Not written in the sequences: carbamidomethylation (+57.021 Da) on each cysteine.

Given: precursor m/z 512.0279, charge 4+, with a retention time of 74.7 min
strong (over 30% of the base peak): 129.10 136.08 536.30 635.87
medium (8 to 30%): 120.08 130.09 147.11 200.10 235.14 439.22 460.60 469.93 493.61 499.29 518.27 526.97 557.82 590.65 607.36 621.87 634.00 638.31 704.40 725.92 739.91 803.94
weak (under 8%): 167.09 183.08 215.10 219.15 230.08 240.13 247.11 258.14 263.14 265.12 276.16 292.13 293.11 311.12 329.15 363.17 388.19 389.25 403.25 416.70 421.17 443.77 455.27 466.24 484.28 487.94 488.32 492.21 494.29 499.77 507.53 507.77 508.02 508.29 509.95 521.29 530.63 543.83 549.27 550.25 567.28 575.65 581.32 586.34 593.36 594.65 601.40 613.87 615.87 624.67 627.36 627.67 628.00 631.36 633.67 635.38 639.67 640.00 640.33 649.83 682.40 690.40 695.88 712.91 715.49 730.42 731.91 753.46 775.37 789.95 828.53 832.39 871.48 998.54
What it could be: {"FVRDLVREVVGHAQYEK": "high, 99%"}
Theoretical neutral mass: 2044.0854 Da | Observed mass: 2044.082 Da | Order not shown by the fragments: F1-R3
Peak labels: imm. F at 120.08; y1-H2O+ at 129.10; y1-NH3+ at 130.09; imm. Y at 136.08; y1+ at 147.11; int. AQ at 200.10; a2+ at 219.15; y2-H2O+ at 258.14; int. YE-CO at 265.12; y2+ at 276.16; int. QY at 292.13; int. YE at 293.11; int. AQY at 363.17; y6++ at 388.19; b3+ at 403.25; y7++ at 416.70; int. QYE at 421.17; y3+ at 439.22; b7++ at 443.77; y8++ at 466.24; b12+++ at 469.93; int. AQYE at 492.21; b13+++ at 493.61; b8-H2O++ at 499.29; b8-NH3++ at 499.77; p-H2O++++ at 507.53; p-NH3++++ at 507.77; p-NH3++++ M+1 at 508.02; b8++ at 508.29; y13+++ at 509.95; b4+ at 518.27; b14+++ at 536.30; y4-H2O+ at 549.27; y4-NH3+ at 550.25; b9++ at 557.82; y4+ at 567.28; b15+++ at 590.65; b10++ at 607.36; b11-NH3++ at 627.36; b5+ at 631.36; b16+++ at 633.67; b16+++ M+1 at 634.00; b11++ at 635.87; y5+ at 638.31; y11-NH3++ at 649.83; b12-NH3++ at 695.88; b12++ at 704.40; b6+ at 730.42; b13++ at 739.91; y6+ at 775.37; b14++ at 803.94; y7+ at 832.39; b8-NH3+ at 998.54

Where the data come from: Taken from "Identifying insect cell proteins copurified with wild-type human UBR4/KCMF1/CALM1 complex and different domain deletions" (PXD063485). Organism(s): Trichoplusia ni. Experimental condition: strain: High Five cells; material: purified recombinant human UBR4/KCMF1/CALM1 complex with copurified insect proteins; extract: HisTrap affinity and size-exclusion purification. Cleaved with trypsin. MS instrument: Orbitrap Exploris 480 | fragmentation: HCD.